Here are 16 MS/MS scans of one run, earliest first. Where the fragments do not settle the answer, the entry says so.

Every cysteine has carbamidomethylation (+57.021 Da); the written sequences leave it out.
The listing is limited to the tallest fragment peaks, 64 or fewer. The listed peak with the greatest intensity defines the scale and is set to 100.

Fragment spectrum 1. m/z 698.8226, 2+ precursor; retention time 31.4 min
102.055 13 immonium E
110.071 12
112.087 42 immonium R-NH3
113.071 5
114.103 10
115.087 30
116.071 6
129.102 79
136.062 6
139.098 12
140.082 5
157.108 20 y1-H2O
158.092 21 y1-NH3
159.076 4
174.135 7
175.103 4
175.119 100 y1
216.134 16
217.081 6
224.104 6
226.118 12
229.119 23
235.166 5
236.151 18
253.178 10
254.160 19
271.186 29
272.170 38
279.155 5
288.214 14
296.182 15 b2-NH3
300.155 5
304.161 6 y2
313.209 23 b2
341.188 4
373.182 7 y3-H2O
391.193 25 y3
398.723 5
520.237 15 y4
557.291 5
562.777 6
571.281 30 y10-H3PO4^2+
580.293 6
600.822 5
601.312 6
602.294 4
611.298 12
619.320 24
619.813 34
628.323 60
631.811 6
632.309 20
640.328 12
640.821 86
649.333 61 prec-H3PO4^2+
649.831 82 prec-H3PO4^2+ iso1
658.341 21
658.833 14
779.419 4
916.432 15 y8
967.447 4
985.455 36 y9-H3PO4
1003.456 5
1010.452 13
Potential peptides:
1. RRS[Phospho]GPLEESER isolated at M+1 (95%)
2. RRSGPLEES[Phospho]ER isolated at M+1 (5%)

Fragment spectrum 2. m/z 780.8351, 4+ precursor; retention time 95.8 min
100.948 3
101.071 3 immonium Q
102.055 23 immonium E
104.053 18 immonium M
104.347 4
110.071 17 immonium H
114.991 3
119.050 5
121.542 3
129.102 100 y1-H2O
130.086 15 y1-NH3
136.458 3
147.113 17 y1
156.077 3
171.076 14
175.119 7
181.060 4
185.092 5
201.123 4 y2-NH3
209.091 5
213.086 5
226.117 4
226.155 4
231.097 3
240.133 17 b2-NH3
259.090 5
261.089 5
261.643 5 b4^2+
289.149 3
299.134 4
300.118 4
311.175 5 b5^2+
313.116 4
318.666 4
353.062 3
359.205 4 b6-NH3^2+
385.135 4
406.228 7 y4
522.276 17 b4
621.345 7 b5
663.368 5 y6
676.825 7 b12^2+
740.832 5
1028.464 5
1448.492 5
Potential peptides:
1. KQQHVISTEEGDMMETNS[Phospho]TDDEKSTAK isolated at M+1 (25%)
2. KQQHVISTEEGDMMETNST[Phospho]DDEKSTAK isolated at M+1 (15%)
3. KQQHVISTEEGDMMET[Phospho]NSTDDEKSTAK isolated at M+1 (15%)

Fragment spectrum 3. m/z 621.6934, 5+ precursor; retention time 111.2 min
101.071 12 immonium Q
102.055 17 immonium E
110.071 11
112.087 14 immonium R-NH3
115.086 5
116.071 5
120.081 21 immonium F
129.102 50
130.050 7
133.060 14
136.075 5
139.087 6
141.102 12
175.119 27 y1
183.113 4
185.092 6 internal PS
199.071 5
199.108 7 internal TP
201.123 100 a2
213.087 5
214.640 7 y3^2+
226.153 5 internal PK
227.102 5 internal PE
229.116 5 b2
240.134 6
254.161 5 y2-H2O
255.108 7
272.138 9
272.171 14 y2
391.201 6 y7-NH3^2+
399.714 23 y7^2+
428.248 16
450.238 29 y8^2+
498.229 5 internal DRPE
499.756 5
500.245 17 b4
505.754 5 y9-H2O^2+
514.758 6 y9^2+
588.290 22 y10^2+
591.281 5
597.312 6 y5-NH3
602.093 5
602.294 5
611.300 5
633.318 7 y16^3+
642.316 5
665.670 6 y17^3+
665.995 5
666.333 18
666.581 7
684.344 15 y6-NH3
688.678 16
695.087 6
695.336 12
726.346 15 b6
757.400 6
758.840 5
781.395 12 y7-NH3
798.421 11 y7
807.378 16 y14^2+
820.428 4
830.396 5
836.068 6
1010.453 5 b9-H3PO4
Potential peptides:
1. DLDRPESQS[Phospho]PKRPPEDFETPSGERPR isolated at M+2 (80%)
2. DLDRPES[Phospho]QSPKRPPEDFETPSGERPR isolated at M+2 (20%)

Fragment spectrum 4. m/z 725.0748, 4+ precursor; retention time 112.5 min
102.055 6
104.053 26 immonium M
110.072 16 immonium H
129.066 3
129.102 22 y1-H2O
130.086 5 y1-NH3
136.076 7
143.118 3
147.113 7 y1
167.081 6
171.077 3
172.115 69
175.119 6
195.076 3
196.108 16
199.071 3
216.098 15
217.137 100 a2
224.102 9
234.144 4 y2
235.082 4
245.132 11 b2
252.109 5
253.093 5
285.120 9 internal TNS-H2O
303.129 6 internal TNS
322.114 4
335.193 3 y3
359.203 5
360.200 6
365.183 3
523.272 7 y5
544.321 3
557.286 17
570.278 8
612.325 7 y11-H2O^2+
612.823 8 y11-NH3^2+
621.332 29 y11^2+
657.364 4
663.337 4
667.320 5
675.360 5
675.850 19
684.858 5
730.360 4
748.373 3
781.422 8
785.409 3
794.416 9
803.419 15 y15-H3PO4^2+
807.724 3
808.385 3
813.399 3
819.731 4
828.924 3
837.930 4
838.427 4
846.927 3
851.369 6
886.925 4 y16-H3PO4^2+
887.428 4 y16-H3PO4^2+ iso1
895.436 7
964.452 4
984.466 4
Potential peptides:
1. MITNSLNHDS[Phospho]PPST[Phospho]PPRRPDTSTSK isolated at M+1 (50%)
2. MITNSLNHDS[Phospho]PPS[Phospho]TPPRRPDTSTSK isolated at M+1 (20%)
3. MITNS[Phospho]LNHDSPPST[Phospho]PPRRPDTSTSK isolated at M+1 (5%)
4. MIT[Phospho]NSLNHDSPPST[Phospho]PPRRPDTSTSK isolated at M+1 (5%)

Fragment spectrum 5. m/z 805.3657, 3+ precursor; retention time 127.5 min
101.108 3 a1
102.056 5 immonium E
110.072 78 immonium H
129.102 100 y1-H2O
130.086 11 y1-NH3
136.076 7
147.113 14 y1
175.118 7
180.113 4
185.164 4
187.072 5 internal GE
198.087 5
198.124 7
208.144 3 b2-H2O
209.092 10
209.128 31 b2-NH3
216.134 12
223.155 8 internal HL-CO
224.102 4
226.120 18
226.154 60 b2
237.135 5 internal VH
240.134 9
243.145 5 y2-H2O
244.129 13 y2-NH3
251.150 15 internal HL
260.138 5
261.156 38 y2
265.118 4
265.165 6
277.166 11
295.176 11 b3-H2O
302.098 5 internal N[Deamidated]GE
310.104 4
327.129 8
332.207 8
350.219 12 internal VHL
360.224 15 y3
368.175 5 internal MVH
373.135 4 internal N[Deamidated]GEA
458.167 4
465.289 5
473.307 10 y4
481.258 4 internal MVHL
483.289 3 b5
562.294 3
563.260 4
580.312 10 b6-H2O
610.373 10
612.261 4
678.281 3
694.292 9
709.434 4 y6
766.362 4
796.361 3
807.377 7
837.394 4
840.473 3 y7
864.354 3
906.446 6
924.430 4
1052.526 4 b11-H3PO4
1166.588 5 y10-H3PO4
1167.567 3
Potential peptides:
1. KPSGLN[Deamidated]GEAS[Phospho]KS[Phospho]QEMVHLVNK (90%)

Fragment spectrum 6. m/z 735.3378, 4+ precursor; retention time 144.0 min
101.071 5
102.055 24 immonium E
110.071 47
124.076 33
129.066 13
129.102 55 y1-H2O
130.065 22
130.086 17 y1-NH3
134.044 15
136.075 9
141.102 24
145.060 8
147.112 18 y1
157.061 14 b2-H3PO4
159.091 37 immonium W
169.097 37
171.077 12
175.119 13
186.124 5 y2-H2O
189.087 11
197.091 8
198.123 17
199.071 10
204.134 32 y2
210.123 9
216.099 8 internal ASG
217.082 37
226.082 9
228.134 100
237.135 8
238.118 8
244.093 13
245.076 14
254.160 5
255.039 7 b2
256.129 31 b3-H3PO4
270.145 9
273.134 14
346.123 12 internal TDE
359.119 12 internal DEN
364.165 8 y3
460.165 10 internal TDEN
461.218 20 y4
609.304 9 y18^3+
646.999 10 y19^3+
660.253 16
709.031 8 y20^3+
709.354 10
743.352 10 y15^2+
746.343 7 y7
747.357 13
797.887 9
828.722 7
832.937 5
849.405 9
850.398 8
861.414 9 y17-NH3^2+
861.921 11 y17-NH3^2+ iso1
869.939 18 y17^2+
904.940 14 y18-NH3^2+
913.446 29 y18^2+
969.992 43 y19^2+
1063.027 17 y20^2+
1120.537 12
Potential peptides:
1. SS[Phospho]VTDENWLSPRPASGPSSRPTSPCGK isolated at M+1 (65%)
2. S[Phospho]SVTDENWLSPRPASGPSSRPTSPCGK isolated at M+1 (20%)

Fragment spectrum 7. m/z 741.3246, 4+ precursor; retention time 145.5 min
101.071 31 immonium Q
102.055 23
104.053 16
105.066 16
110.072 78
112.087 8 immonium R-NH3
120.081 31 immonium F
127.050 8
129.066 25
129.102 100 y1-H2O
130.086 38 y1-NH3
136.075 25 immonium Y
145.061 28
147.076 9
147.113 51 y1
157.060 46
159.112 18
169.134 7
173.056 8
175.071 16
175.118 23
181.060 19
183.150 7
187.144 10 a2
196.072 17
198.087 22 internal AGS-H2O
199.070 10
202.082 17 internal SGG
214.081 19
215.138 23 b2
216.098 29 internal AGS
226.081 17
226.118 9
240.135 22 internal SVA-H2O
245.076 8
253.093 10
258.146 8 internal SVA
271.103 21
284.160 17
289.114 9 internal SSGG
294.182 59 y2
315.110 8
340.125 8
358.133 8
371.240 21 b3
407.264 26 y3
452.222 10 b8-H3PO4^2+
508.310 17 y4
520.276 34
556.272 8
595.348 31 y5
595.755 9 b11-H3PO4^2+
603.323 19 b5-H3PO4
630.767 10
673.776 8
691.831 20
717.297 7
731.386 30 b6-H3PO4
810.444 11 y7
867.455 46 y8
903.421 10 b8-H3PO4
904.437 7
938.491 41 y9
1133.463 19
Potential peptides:
1. LTRYS[Phospho]QGDDDGSSSSGGSSVAGSQSTLFK isolated at M+1 (95%)

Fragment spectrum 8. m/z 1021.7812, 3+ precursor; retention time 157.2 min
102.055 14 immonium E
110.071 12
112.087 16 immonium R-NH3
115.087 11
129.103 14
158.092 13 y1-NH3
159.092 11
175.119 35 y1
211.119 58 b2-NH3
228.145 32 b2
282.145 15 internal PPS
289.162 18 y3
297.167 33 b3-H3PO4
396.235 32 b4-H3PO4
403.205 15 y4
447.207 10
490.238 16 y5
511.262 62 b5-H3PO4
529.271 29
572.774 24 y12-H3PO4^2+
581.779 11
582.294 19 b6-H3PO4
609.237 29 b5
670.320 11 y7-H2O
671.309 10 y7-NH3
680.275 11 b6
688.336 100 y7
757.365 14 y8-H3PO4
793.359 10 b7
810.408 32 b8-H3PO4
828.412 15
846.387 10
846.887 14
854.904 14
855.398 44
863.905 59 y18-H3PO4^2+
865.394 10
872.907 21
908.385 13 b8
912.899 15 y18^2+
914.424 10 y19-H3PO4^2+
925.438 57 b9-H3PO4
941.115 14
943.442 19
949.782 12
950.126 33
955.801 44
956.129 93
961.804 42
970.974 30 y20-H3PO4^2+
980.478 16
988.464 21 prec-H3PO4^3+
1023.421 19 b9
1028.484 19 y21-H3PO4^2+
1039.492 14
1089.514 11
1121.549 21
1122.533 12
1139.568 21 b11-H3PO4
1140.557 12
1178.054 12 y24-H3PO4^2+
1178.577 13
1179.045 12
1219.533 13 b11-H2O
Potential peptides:
1. ARS[Phospho]VDALDDLTPPSTAESGSRS[Phospho]PTSNGGR isolated at M+2 (90%)

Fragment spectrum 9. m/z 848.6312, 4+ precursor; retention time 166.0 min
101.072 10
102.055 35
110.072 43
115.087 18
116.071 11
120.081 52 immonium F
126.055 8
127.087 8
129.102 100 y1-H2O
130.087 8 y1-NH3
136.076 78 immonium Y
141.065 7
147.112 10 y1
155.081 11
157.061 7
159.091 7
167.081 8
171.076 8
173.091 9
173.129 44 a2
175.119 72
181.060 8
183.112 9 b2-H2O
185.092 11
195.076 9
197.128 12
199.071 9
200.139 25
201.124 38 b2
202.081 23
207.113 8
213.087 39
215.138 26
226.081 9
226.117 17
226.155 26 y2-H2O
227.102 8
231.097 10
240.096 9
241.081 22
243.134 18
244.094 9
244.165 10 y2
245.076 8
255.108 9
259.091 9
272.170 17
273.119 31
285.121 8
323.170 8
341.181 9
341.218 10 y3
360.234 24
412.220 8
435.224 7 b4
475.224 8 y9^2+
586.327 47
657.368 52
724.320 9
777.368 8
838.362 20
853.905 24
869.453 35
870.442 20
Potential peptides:
1. TVFSN[Deamidated]GYSSPSMRPDVSSPPSSSSTAT[Phospho]TGPPPK (35%)

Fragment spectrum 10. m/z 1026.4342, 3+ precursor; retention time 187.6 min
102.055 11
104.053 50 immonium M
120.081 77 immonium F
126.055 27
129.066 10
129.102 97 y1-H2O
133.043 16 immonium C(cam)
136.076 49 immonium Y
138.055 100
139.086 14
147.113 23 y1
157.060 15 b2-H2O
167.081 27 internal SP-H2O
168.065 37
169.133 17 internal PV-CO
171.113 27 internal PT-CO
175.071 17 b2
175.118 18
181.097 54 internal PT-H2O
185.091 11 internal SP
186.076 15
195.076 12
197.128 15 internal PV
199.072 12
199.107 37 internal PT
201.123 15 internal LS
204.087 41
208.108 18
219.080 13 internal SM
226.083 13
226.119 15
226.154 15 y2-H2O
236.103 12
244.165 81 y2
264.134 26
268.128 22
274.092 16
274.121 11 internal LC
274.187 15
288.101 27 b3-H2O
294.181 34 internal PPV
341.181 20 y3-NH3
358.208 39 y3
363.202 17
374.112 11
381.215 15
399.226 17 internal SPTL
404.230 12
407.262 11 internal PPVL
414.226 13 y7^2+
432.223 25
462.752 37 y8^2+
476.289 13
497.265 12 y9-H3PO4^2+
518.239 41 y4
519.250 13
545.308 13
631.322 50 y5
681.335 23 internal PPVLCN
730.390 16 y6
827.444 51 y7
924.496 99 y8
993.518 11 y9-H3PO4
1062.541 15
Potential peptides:
1. SSMSSCGSSGYFSSSPTLSSS[Phospho]PPVLCNPK isolated at M+2 (40%)
2. SSMSSCGSSGYFSSSPTLS[Phospho]SSPPVLCNPK isolated at M+2 (10%)
3. SSMSSCGSSGYFSSS[Phospho]PTLSSSPPVLCNPK isolated at M+2 (5%)
4. SSMSS[Phospho]CGSSGYFSSSPTLSSSPPVLCNPK isolated at M+2 (5%)

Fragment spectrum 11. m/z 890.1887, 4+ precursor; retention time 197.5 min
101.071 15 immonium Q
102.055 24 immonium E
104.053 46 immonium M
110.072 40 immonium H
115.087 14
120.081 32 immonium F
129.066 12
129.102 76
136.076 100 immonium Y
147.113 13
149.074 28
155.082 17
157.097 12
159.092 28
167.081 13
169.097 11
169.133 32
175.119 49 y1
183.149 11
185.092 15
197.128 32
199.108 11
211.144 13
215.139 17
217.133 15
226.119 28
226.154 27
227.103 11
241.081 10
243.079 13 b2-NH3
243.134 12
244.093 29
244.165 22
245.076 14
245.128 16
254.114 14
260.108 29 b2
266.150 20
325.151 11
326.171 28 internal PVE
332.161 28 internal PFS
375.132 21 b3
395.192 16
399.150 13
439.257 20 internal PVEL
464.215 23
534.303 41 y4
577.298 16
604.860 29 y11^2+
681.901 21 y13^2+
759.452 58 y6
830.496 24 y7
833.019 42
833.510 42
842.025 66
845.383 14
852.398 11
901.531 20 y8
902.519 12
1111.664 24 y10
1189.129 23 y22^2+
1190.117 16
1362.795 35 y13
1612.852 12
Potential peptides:
1. MQDSS[Phospho]PVELLPFSPQAHSYPGPPLAAPKPVYR isolated at M+1 (70%)
2. MQDS[Phospho]SPVELLPFSPQAHSYPGPPLAAPKPVYR isolated at M+1 (10%)

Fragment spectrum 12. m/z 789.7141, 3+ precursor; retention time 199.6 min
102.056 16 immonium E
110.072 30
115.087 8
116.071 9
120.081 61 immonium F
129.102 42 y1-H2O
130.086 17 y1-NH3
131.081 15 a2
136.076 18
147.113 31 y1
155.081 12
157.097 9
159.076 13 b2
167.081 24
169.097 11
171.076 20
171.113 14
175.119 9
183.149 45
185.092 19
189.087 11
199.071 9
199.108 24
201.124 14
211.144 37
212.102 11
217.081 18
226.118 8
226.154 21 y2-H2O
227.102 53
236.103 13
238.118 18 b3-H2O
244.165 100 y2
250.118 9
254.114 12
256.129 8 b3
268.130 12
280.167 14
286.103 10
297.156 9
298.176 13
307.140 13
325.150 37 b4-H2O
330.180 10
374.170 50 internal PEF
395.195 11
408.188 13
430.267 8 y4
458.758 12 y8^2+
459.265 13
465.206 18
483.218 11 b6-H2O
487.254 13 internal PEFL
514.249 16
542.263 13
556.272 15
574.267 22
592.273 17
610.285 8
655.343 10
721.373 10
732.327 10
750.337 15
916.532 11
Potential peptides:
1. SAPSSAPSTPLS[Phospho]TDAPEFLSVPK isolated at M+1 (25%)
2. SAPSSAPSTPLST[Phospho]DAPEFLSVPK isolated at M+1 (20%)
3. SAPSSAPST[Phospho]PLSTDAPEFLSVPK isolated at M+1 (15%)
4. SAPSSAPS[Phospho]TPLSTDAPEFLSVPK isolated at M+1 (10%)

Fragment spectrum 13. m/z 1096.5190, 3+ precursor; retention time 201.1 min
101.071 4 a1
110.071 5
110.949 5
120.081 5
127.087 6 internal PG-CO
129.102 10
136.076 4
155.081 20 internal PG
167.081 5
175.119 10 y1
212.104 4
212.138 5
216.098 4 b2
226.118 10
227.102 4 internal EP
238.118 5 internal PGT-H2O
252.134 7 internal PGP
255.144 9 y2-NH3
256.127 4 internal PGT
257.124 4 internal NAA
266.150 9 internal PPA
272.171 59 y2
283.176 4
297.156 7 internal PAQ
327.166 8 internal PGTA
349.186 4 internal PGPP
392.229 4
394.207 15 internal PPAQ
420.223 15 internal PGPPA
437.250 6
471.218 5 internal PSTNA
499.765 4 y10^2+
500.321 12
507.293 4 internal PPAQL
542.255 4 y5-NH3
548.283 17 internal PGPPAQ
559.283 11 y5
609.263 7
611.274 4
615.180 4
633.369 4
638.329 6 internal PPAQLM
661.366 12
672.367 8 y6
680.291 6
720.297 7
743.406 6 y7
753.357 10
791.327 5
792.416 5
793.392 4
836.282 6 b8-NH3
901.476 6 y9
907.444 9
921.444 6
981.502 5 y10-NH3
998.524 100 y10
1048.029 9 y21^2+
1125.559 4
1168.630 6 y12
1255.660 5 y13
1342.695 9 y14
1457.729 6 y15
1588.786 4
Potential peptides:
1. QSS[Phospho]PSTNAALPGPPAQLMDSSAVPGTALGTEPR isolated at M+2 (60%)
2. QSSPS[Phospho]TNAALPGPPAQLMDSSAVPGTALGTEPR isolated at M+2 (10%)
3. QSSPST[Phospho]NAALPGPPAQLMDSSAVPGTALGTEPR isolated at M+2 (5%)
4. QSSPS[Phospho]TN[Deamidated]AALPGPPAQLMDSSAVPGTALGTEPR isolated at M+1 (5%)

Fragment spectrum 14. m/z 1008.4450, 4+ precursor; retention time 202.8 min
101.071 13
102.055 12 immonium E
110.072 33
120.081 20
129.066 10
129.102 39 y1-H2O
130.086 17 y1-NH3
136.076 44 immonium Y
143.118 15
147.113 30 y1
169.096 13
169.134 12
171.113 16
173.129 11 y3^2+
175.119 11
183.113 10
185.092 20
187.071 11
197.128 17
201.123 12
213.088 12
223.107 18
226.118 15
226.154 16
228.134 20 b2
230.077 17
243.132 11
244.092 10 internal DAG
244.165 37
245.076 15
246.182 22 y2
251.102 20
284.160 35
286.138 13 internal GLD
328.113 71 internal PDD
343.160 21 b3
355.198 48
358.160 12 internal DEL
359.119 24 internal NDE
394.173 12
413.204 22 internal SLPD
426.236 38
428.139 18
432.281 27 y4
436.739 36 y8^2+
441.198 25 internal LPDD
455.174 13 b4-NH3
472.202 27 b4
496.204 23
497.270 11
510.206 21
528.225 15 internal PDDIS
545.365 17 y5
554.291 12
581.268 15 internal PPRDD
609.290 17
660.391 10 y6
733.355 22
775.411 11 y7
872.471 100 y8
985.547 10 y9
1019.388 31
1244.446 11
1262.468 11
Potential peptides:
1. INDELEGLGLDAGSEGDPPRDDCYDS[Phospho]SSLPDDISVVK isolated at M+1 (25%)
2. INDELEGLGLDAGSEGDPPRDDCYDSS[Phospho]SLPDDISVVK isolated at M+1 (20%)
3. INDELEGLGLDAGSEGDPPRDDCY[Phospho]DSSSLPDDISVVK isolated at M+1 (20%)
4. INDELEGLGLDAGS[Phospho]EGDPPRDDCYDSSSLPDDISVVK isolated at M+1 (15%)

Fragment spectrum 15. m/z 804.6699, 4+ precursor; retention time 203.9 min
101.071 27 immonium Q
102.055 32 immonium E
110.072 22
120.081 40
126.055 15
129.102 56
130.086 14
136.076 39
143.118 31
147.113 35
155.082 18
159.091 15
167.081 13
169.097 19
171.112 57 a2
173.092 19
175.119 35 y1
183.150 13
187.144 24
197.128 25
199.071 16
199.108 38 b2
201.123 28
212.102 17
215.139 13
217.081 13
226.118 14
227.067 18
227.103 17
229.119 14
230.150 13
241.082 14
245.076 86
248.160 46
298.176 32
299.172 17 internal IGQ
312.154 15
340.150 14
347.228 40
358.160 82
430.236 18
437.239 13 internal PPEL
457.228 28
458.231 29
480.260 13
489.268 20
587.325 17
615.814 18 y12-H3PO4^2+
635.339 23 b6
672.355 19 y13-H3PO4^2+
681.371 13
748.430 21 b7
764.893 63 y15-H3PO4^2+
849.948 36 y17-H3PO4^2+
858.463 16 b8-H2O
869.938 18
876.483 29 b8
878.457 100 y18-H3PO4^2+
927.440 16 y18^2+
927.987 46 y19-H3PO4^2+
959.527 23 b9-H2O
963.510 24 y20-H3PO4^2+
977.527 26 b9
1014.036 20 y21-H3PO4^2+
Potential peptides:
1. TPPPELLQTLTAVGGIGQLT[Phospho]AAKEESGGRSR isolated at M+1 (55%)
2. TPPPELLQTLTAVGGIGQLTAAKEES[Phospho]GGRSR isolated at M+1 (20%)
3. TPPPELLQTLTAVGGIGQLTAAKEESGGRS[Phospho]R isolated at M+1 (15%)

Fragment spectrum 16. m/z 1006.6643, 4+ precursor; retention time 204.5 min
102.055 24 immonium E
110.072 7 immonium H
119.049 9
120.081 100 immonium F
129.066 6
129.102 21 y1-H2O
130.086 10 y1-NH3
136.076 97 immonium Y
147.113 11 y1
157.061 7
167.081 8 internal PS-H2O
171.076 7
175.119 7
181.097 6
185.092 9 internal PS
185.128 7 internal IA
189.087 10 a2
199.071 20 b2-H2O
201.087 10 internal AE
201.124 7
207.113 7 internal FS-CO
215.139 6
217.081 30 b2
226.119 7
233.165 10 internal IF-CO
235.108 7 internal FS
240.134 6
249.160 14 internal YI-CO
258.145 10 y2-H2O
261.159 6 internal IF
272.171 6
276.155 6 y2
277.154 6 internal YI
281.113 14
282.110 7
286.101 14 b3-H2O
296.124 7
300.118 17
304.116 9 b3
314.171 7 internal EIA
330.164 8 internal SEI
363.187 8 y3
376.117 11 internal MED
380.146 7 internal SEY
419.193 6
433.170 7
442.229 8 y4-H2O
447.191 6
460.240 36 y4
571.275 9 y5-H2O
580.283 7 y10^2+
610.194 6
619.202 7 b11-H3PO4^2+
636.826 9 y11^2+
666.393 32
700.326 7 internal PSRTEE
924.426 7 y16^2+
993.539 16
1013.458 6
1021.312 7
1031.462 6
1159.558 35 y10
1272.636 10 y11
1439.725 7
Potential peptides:
1. TDSTHS[Phospho]S[Phospho]NESEYIFSSEIAEMEDIPSRTEEPSEK isolated at M+2 (20%)
2. TDSTHS[Phospho]SNES[Phospho]EYIFSSEIAEMEDIPSRTEEPSEK isolated at M+2 (10%)
3. TDSTHSS[Phospho]NES[Phospho]EYIFSSEIAEMEDIPSRTEEPSEK isolated at M+2 (10%)
4. TDS[Phospho]THSS[Phospho]NESEYIFSSEIAEMEDIPSRTEEPSEK isolated at M+2 (5%)

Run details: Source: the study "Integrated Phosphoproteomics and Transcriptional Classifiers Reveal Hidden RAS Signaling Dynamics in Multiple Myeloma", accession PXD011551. In terms of species, the sample is from Homo sapiens. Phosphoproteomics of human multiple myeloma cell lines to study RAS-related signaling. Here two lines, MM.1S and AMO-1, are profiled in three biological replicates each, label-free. Experimental condition: health: multiple myeloma; strain: MM.1S; extract: phosphopeptide enrichment (Fe3+-IMAC). Proteolysis: trypsin. MS2 spectra: HCD, acquired on Q Exactive Plus.